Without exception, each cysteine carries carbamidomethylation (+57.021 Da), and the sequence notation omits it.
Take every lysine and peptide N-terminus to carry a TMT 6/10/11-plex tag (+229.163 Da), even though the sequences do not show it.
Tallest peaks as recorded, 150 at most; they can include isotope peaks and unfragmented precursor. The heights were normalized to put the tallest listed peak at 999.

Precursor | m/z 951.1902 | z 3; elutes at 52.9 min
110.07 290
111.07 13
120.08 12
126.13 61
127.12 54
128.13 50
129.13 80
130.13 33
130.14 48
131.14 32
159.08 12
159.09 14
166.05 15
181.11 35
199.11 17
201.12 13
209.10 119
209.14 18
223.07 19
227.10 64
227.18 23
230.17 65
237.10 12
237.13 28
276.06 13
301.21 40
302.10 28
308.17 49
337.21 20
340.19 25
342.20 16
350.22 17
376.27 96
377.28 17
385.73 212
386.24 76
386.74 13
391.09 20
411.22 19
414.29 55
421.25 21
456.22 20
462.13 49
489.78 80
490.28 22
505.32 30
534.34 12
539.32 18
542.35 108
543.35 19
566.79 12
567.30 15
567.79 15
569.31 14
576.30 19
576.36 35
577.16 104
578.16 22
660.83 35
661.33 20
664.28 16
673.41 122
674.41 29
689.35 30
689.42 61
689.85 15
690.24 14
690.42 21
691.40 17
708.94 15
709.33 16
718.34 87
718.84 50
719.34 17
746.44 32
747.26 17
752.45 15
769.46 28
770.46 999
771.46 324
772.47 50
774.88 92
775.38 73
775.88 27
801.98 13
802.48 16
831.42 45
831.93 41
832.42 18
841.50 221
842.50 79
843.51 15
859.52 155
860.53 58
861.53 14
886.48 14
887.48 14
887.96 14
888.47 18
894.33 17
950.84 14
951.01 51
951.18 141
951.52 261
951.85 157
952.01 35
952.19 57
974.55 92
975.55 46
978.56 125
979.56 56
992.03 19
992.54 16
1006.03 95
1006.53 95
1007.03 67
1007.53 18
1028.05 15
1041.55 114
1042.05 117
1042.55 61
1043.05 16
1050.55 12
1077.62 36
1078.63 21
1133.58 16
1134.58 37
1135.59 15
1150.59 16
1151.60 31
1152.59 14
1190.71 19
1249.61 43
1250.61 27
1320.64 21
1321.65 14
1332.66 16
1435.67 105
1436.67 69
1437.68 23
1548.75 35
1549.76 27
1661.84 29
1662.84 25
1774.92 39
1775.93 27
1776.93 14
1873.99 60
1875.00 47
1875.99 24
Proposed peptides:
  ALQFGIDCN(deam)ADILLVHAPPAEK - 0.99
Modified residues: deamidation on N9 | Precursor error: +4.6 ppm | Bond coverage: 21 of 21 | From protein: Tungsten ABC transporter substrate-binding protein (DQK91_04890, A0A6P1ZKL6) | Taxon: Oceanidesulfovibrio marinus | Order not fixed by the main ion series: none
Assignments:
* 110.07 = imm H
* 111.07 = imm H iso1
* 120.08 = imm F
* 126.13 = reporter
* 127.12 = reporter
* 128.13 = reporter
* 129.13 = reporter
* 130.13 = reporter
* 130.14 = reporter
* 131.14 = reporter
* 181.11 = int HA-CO
* 209.10 = int HA
* 209.14 = int VH-CO
* 227.18 = int IL
* 230.17 = tag ion
* 237.13 = int VH
* 276.06 = int DC
* 301.21 = b1
* 302.10 = int N(deam)AD
* 308.17 = int VHA
* 337.21 = y4++
* 342.20 = int DIL
* 350.22 = int LVH
* 376.27 = y1
* 377.28 = y1 iso1
* 385.73 = y5++
* 386.24 = y5++ iso1
* 386.74 = y5++ iso2
* 391.09 = int DCN(deam)
* 414.29 = b2
* 421.25 = y6++
* 462.13 = int DCN(deam)A
* 489.78 = y7++
* 490.28 = y7++ iso1
* 505.32 = y2
* 539.32 = y8++
* 542.35 = b3
* 543.35 = b3 iso1
* 576.36 = y3
* 673.41 = y4
* 674.41 = y4 iso1
* 689.42 = b4
* 690.42 = b4 iso1
* 708.94 = y11++
* 746.44 = b5
* 752.45 = y5-H2O
* 770.46 = y5
* 771.46 = y5 iso1
* 772.47 = y5 iso2
* 801.98 = y13++
* 802.48 = y13++ iso1
* 841.50 = y6
* 842.50 = y6 iso1
* 843.51 = y6 iso2
* 859.52 = b6
* 860.53 = b6 iso1
* 861.53 = b6 iso2
* 951.18 = p+++
* 951.52 = p+++ iso1
* 951.85 = p+++ iso2
* 952.19 = p+++ iso3
* 974.55 = b7
* 975.55 = b7 iso1
* 978.56 = y7
* 979.56 = y7 iso1
* 1006.03 = b16++
* 1006.53 = b16++ iso1
* 1007.03 = b16++ iso2
* 1007.53 = b16++ iso3
* 1041.55 = b17++
* 1042.05 = b17++ iso1
* 1042.55 = b17++ iso2
* 1043.05 = b17++ iso3
* 1077.62 = y8
* 1078.63 = y8 iso1
* 1134.58 = b8
* 1135.59 = b8 iso1
* 1190.71 = y9
* 1249.61 = b9
* 1250.61 = b9 iso1
* 1320.64 = b10
* 1321.65 = b10 iso1
* 1435.67 = b11
* 1436.67 = b11 iso1
* 1437.68 = b11 iso2
* 1548.75 = b12
* 1549.76 = b12 iso1
* 1661.84 = b13
* 1662.84 = b13 iso1
* 1774.92 = b14
* 1775.93 = b14 iso1
* 1776.93 = b14 iso2
* 1873.99 = b15
* 1875.00 = b15 iso1
* 1875.99 = b15 iso2

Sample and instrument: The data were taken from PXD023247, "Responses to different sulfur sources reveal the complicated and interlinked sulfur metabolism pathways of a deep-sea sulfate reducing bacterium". In terms of species, the sample is from Oceanidesulfovibrio marinus. Conditions of this sample: run type: fraction series; strain: CS1; material: cells. Protein cleavage by trypsin. Fragment spectra were generated by HCD and measured on Q Exactive Plus.